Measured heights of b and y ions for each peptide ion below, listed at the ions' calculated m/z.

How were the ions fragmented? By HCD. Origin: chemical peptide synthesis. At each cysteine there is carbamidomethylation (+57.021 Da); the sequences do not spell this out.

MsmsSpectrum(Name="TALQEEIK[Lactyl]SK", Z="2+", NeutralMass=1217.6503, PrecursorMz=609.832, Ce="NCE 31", ms2=[(147.113, 0.22, "y1+"), (173.092, 1.00, "b2+"), (234.145, 0.27, "y2+"), (286.176, 0.21, "b3+"), (338.697, 0.01, "y5++"), (403.219, 0.01, "y6++"), (414.235, 0.06, "b4+"), (434.261, 0.37, "y3+"), (467.248, 0.09, "y7++"), (523.790, 0.08, "y8++"), (543.277, 0.04, "b5+"), (547.345, 0.24, "y4+"), (559.309, 0.01, "y9++"), (672.320, 0.03, "b6+"), (676.388, 0.29, "y5+"), (785.404, 0.02, "b7+"), (805.430, 0.85, "y6+"), (933.489, 0.50, "y7+"), (985.520, 0.01, "b8+"), (1046.573, 0.31, "y8+"), (1072.552, 0.01, "b9+"), (1117.610, 0.01, "y9+")])

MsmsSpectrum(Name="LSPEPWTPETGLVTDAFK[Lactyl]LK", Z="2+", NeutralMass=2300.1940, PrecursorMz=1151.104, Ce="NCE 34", ms2=[(147.113, 0.11, "y1+"), (201.123, 0.09, "b2+"), (260.197, 0.19, "y2+"), (298.176, 0.06, "b3+"), (427.219, 0.07, "b4+"), (460.313, 0.36, "y3+"), (524.271, 0.02, "b5+"), (607.381, 0.26, "y4+"), (678.419, 0.48, "y5+"), (710.351, 0.03, "b6+"), (745.909, 0.06, "y13++"), (793.445, 0.17, "y6+"), (796.432, 0.02, "y14++"), (811.398, 0.05, "b7+"), (894.493, 0.43, "y7+"), (993.562, 0.27, "y8+"), (1106.646, 0.07, "y9+"), (1163.667, 0.22, "y10+"), (1264.715, 0.30, "y11+"), (1393.757, 0.08, "y12+"), (1490.810, 1.00, "y13+"), (1591.858, 0.16, "y14+"), (1777.937, 0.02, "y15+"), (1874.990, 0.06, "y16+")])

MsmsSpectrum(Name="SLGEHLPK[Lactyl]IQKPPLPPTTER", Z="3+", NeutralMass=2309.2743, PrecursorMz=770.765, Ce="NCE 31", ms2=[(175.119, 0.51, "y1+"), (201.123, 0.10, "b2+"), (302.158, 0.06, "y5++"), (350.685, 0.10, "y6++"), (387.187, 0.09, "b4+"), (407.227, 0.07, "y7++"), (455.753, 0.02, "y8++"), (467.753, 0.04, "b8++"), (504.280, 1.00, "y9++"), (524.246, 0.06, "b5+"), (568.327, 0.06, "y10++"), (603.310, 0.12, "y5+"), (637.330, 0.40, "b6+"), (688.898, 0.01, "y12++"), (700.362, 0.27, "y6+"), (700.898, 0.10, "b12++"), (749.425, 0.07, "b13++"), (788.956, 0.04, "y13++"), (805.967, 0.08, "b14++"), (837.483, 0.31, "y14++"), (894.025, 0.07, "y15++"), (910.499, 0.22, "y8+"), (934.499, 0.15, "b8+"), (962.554, 0.03, "y16++"), (1007.552, 0.72, "y9+"), (1047.583, 0.20, "b9+"), (1055.586, 0.08, "y18++"), (1135.647, 0.06, "y10+"), (1175.642, 0.14, "b10+"), (1263.706, 0.01, "y11+"), (1303.737, 0.09, "b11+"), (1673.958, 0.01, "y14+")])

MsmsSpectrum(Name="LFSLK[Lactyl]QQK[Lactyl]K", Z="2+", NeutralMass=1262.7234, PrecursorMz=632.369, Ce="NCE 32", ms2=[(147.113, 1.00, "y1+"), (261.160, 0.94, "b2+"), (331.200, 0.01, "b5++"), (348.192, 0.44, "b3+"), (458.777, 0.12, "y6++"), (461.276, 0.12, "b4+"), (475.287, 0.15, "y3+"), (559.316, 0.01, "b8++"), (575.827, 0.12, "y8++"), (603.346, 0.44, "y4+"), (661.392, 0.04, "b5+"), (803.462, 0.43, "y5+"), (916.546, 0.30, "y6+"), (1003.578, 0.96, "y7+"), (1150.647, 0.31, "y8+")])

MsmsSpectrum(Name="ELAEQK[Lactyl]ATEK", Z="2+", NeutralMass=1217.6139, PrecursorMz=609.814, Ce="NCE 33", ms2=[(147.113, 0.19, "y1+"), (243.134, 0.31, "b2+"), (276.155, 0.12, "y2+"), (314.171, 0.06, "b3+"), (324.682, 0.01, "y5++"), (377.203, 0.29, "y3+"), (388.711, 0.04, "y6++"), (443.214, 0.02, "b4+"), (448.240, 0.43, "y4+"), (453.232, 0.02, "y7++"), (488.751, 0.04, "y8++"), (545.293, 0.01, "y9++"), (571.272, 0.01, "b5+"), (648.356, 0.60, "y5+"), (776.415, 0.52, "y6+"), (842.425, 0.03, "b7+"), (905.457, 0.50, "y7+"), (976.495, 1.00, "y8+"), (1089.579, 0.03, "y9+")])

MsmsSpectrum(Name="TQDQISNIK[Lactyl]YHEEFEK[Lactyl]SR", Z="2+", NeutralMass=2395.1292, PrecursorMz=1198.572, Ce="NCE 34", ms2=[(175.119, 0.29, "y1+"), (230.114, 0.60, "b2+"), (262.151, 0.14, "y2+"), (345.140, 0.54, "b3+"), (462.267, 0.24, "y3+"), (473.199, 0.44, "b4+"), (738.378, 0.35, "y5+"), (862.418, 0.16, "y12++"), (867.421, 0.27, "y6+"), (996.463, 0.37, "y7+"), (1133.522, 1.00, "y8+"), (1296.585, 0.86, "y9+"), (1496.702, 0.86, "y10+"), (1723.829, 0.15, "y12+"), (1810.861, 0.40, "y13+")])